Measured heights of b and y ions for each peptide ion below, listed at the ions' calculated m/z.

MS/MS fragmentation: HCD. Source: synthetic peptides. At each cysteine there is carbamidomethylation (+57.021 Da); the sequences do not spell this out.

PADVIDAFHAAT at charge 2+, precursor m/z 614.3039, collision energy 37
120.0655   4 [y1], 169.0972   31 [b2], 284.1241   100 [b3], 383.1925   27 [b4], 399.1987   31 [y4], 483.7376   11 [b9^2], 496.2766   5 [b5], 519.2562   3 [b10^2],
546.2671   6 [y5], 611.3035   9 [b6], 617.3042   5 [y6], 682.3406   9 [b7], 732.3311   11 [y7], 829.4091   7 [b8], 845.4152   8 [y8], 944.4836   3 [y9],
1059.5105   6 [y10], 1130.5476   6 [y11]

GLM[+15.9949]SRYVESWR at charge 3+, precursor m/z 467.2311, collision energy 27
171.1128   10 [b2], 175.1190   3 [y1], 318.1482   2 [b3], 361.1983   2 [y2], 448.2303   14 [y3], 498.2565   2 [y7^2], 541.7725   38 [y8^2], 561.2814   3 [b5],
577.2729   16 [y4], 615.2902   100 [y9^2], 676.3413   3 [y5], 724.3447   3 [b6], 839.4046   2 [y6]

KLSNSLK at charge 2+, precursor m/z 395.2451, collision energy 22
147.1128   28 [y1], 242.1863   8 [b2], 260.1969   4 [y2], 329.2183   1 [b3], 347.2289   1 [y3], 461.2718   4 [y4], 530.2933   10 [b5], 548.3038   75 [y5],
643.3774   22 [b6], 661.3879   100 [y6]

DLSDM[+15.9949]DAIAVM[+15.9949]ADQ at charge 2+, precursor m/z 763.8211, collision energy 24
147.0764   82 [y1], 229.1183   9 [b2], 262.1034   50 [y2], 316.1503   3 [b3], 333.1405   30 [y3], 431.1772   3 [b4], 480.1759   100 [y4], 578.2126   9 [b5],
579.2443   35 [y5], 650.2814   79 [y6], 693.2396   9 [b6], 764.2767   38 [b7], 834.4026   4 [y8], 877.3608   55 [b8], 948.3979   36 [b9], 1047.4663   32 [b10],
1096.4650   2 [y10], 1194.5017   11 [b11], 1265.5388   11 [b12]

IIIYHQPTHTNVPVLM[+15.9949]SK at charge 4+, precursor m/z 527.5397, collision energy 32
147.1128   7 [y1], 227.1754   41 [b2], 234.1448   9 [y2], 340.2595   4 [b3], 345.6964   37 [y6^2], 381.1802   14 [y3], 440.2349   6 [b11^3], 494.2643   30 [y4],
535.6119   23 [y14^3], 589.9664   22 [y15^3], 593.3327   17 [y5], 602.8273   6 [b10^2], 627.6611   31 [y16^3], 659.8488   27 [b11^2], 665.3558   22 [y17^3], 670.3556   17 [y12^2],
690.3855   100 [y6], 709.3830   17 [b12^2], 734.3848   3 [y13^2], 789.4539   6 [y7], 802.9143   18 [y14^2], 884.4460   8 [y15^2], 903.4968   5 [y8], 1004.5445   5 [y9],
1339.7039   5 [y12]

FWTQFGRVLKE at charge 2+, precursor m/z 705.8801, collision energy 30
148.0604   29 [y1], 276.1554   41 [y2], 334.1550   64 [b2], 389.2395   7 [y3], 435.2027   12 [b3], 462.2298   3 [b7^2], 511.7640   4 [b8^2], 539.3062   30 [y9^2],
632.3535   31 [b10^2], 701.4304   50 [y6], 710.3297   3 [b5], 848.4988   41 [y7], 923.4523   9 [b7], 976.5574   34 [y8], 1022.5207   14 [b8], 1077.6051   100 [y9],
1135.6047   37 [b9], 1263.6844   10 [y10]

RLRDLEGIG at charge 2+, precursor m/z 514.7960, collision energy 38
189.1234   11 [y2], 246.1448   3 [y3], 270.1924   3 [b2], 271.1639   100 [b4^2], 327.7059   4 [b5^2], 380.2034   2 [y7^2], 392.2272   28 [b6^2], 420.7379   44 [b7^2],
426.2935   3 [b3], 477.2800   6 [b8^2], 541.3205   7 [b4], 759.3995   17 [y7], 783.4471   2 [b6], 840.4686   5 [b7], 872.4836   14 [y8]

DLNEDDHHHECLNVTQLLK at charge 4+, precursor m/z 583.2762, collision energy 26
147.1128   18 [y1], 229.1183   28 [b2], 260.1969   12 [y2], 301.6972   6 [y5^2], 343.1612   3 [b3], 351.2314   4 [y6^2], 373.2809   10 [y3], 468.1741   3 [b11^3],
501.3395   29 [y4], 543.6157   1 [y13^3], 543.8831   14 [b13^3], 602.3872   79 [y5], 609.3315   1 [y10^2], 663.3145   7 [y16^3], 677.8610   1 [y11^2], 701.3289   100 [y17^3],
701.4556   18 [y6], 701.7574   17 [b11^2], 758.2995   19 [b12^2], 815.3210   69 [b13^2], 815.4985   11 [y7], 864.8552   15 [b14^2], 929.9468   3 [y15^2], 979.4083   3 [b16^2],
1088.6133   1 [y9]

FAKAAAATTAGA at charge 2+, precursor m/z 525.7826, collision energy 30
147.0764   100 [y2], 218.1135   62 [y3], 219.1128   19 [b2], 316.1818   14 [b7^2], 319.1612   16 [y4], 366.7056   16 [b8^2], 417.2294   14 [b9^2], 418.2449   11 [b4],
420.2089   16 [y5], 489.2820   27 [b5], 560.3191   30 [b6], 562.2831   14 [y7], 631.3562   62 [b7], 732.4039   41 [b8], 832.4523   11 [y10], 833.4516   41 [b9],
904.4887   19 [b10]

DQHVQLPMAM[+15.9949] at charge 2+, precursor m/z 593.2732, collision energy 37
166.0532   100 [y1], 237.0903   59 [y2], 244.0928   2 [b2], 304.6430   2 [b5^2], 361.1850   2 [b6^2], 368.1308   5 [y3], 381.1517   59 [b3], 409.7114   6 [b7^2],
465.1836   24 [y4], 475.2317   2 [b8^2], 480.2201   40 [b4], 578.2676   2 [y5], 608.2787   56 [b5], 721.3628   45 [b6], 818.4155   4 [b7], 949.4560   7 [b8],
1020.4931   1 [b9]

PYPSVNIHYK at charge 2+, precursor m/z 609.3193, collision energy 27
147.1128   2 [y1], 261.1234   36 [b2], 310.1761   3 [y2], 447.2350   4 [y3], 479.2613   61 [y8^2], 560.3191   1 [y4], 560.7929   12 [y9^2], 674.3621   3 [y5],
773.4304   3 [y6], 860.4625   8 [y7], 908.4625   1 [b8], 957.5153   100 [y8], 1120.5786   4 [y9]